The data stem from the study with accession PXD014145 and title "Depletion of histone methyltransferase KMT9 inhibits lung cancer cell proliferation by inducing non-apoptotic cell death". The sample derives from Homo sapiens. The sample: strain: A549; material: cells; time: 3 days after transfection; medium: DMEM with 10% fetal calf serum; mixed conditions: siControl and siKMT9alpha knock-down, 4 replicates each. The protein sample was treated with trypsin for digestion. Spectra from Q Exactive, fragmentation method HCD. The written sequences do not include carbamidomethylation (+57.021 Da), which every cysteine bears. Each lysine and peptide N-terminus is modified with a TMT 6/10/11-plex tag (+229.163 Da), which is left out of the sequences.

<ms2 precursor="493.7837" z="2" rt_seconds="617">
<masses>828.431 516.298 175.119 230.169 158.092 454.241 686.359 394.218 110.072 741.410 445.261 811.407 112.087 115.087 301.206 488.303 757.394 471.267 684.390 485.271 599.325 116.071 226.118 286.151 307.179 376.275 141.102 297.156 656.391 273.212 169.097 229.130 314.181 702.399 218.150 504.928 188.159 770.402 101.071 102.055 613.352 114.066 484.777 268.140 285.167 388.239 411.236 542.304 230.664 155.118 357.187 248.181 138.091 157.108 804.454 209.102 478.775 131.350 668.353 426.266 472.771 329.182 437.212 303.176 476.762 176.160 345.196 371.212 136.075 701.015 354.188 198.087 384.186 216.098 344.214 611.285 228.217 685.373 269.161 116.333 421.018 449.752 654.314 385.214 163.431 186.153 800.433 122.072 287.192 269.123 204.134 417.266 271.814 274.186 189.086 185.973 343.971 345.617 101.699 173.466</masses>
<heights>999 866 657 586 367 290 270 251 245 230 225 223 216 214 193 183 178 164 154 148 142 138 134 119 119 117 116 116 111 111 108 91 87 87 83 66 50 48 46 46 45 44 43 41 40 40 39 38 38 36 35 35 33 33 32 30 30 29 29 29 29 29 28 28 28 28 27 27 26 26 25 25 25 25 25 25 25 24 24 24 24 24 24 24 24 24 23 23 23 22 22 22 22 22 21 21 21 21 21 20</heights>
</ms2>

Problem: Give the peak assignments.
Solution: 175.119 -> y1 | 303.176 -> y3 | 471.267 -> y5 | 542.304 -> y6 | 599.325 -> y7 | 686.359 -> y8 | 301.206 -> b1 | 388.239 -> b2 | 445.261 -> b3 | 516.298 -> b4 | 613.352 -> b5 | 684.390 -> b6 | 741.410 -> b7 | 157.108 -> y1-H2O | 158.092 -> y1-NH3 | 229.130 -> y2-NH3 | 285.167 -> y3-H2O | 286.151 -> y3-NH3 | 357.187 -> y4-NH3 | 454.241 -> y5-NH3 | 668.353 -> y8-H2O | 273.212 -> a1 | 417.266 -> a3 | 488.303 -> a4 | 656.391 -> a6 | 484.777 -> precursor-H2O^2+ | 485.271 -> precursor-NH3^2+ | 141.102 -> internal-AP-CO | 169.097 -> internal-AP | 198.087 -> internal-SGA-H2O | 216.098 -> internal-SGA | 226.118 -> internal-GAP | 297.156 -> internal-GAPA | 112.087 -> imm. R-NH3 | 230.169 -> tag ion

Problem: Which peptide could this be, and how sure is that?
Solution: ASGAPAGAR 99%

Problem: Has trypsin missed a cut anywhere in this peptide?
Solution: Zero.